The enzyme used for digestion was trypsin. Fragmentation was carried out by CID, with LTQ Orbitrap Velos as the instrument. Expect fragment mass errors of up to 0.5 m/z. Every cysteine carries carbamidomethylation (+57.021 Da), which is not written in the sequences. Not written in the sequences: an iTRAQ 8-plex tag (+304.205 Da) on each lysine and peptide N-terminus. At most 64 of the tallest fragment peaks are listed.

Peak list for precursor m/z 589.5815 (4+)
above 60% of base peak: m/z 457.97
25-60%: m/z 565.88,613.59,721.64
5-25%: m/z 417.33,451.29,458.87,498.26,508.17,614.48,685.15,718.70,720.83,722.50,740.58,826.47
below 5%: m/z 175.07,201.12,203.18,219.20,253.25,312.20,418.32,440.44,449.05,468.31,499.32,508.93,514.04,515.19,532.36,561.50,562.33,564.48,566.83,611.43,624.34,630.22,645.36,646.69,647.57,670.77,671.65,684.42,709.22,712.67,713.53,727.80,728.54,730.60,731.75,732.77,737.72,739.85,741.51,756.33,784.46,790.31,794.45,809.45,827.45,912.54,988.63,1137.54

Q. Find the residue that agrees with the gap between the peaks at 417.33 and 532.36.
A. The step is 115.03; aspartate (D) has residue mass 115.03 and matches it.

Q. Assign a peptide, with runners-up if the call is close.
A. YKDDPVDLRLDIER [almost certain]

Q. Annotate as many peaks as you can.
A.
m/z 175.07: y1
m/z 417.33: y3
m/z 418.32: y3 M+1
m/z 457.97: y7 2+
m/z 468.31: b1
m/z 532.36: y4
m/z 565.88: b4 2+
m/z 613.59: y10 2+
m/z 645.36: y5
m/z 670.77: y11 2+
m/z 685.15: b12 3+
m/z 721.64: b7 2+
m/z 728.54: y12 2+

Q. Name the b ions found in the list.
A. b1, b4, b7 and b12.